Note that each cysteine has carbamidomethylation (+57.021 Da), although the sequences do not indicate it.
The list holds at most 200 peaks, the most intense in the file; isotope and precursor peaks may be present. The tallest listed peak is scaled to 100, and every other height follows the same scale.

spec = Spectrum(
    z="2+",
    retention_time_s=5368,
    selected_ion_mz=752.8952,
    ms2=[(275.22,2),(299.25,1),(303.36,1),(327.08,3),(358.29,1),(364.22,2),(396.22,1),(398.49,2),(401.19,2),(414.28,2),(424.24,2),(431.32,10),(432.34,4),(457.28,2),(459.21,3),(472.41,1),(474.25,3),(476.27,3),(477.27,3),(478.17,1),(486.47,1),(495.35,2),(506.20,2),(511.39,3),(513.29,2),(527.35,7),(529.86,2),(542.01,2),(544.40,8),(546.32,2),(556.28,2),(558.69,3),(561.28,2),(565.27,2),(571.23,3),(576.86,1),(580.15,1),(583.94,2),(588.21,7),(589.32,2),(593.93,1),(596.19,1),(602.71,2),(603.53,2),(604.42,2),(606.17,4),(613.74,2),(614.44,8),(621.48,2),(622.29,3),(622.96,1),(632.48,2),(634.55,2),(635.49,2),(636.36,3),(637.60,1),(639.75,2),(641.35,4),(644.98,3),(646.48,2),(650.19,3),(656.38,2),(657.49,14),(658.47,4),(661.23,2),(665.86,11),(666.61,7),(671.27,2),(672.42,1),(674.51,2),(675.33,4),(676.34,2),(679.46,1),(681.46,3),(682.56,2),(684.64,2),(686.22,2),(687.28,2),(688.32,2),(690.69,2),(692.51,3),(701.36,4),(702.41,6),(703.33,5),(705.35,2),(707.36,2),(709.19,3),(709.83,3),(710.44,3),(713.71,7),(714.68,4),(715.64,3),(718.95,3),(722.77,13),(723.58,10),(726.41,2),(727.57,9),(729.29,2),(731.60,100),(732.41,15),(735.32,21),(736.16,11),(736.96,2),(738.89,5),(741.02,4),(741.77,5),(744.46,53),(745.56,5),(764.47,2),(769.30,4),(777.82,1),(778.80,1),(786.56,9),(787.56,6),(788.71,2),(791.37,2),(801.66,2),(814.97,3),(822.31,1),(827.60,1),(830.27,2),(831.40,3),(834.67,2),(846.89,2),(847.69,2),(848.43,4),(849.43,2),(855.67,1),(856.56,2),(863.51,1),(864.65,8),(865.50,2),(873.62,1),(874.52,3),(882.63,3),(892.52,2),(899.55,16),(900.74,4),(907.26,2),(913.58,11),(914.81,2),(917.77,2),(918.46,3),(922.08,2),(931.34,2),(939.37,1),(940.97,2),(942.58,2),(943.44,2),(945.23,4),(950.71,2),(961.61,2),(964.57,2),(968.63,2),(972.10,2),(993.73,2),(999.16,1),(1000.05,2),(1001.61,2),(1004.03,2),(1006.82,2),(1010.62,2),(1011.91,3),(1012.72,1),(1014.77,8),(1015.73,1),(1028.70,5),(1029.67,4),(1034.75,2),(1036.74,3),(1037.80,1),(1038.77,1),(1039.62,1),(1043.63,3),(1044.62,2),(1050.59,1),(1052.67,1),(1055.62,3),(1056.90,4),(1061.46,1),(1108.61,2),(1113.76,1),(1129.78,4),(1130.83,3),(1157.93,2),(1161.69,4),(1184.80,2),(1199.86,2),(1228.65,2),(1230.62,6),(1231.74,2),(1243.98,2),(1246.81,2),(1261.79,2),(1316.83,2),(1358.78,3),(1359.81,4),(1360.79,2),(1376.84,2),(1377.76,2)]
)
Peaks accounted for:
275.22: y2
431.32: y3
544.40: y4
657.49: y5
786.56: y6
899.55: y7
1028.70: y8
1129.78: y9
665.86: y11^2
477.27: b4
606.17: b5
848.43: b7
1230.62: b10
1358.78: b11
414.28: y3-NH3
527.35: y4-NH3
882.63: y7-NH3
1010.62: y8-H2O
459.21: b4-H2O
588.21: b5-H2O
701.36: b6-H2O
702.41: b6-NH3
831.40: b7-NH3
432.34: y3 13C
478.17: b4 13C
658.47: y5 13C
787.56: y6 13C
849.43: b7 13C
900.74: y7 13C
1029.67: y8 13C
1130.83: y9 13C
1231.74: b10 13C
Best match: (carb)-MSNTELELLRQK
Confidence: very likely, 85%
Could also be: none
Modifications: carbamylation on the N-terminus
Molecular formula: C62H109N19O22S
Monoisotopic mass: 1503.7715 Da
Bond coverage: 10 of 11
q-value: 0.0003
From protein: Protein AroA(G) (aroA, P39912)
Protein positions: 1-12
Taxon: Bacillus subtilis
Precursor neutral mass: 1503.776 Da

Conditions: The material is from Bacillus subtilis subsp. subtilis str. 168. Recorded for this sample: strain: 168 trp+; material: cells; extract: Lys-C digest; method: LTQ Orbitrap Elite, CID. Fragmentation: CID. Fragment m/z values are accurate only to about 0.5.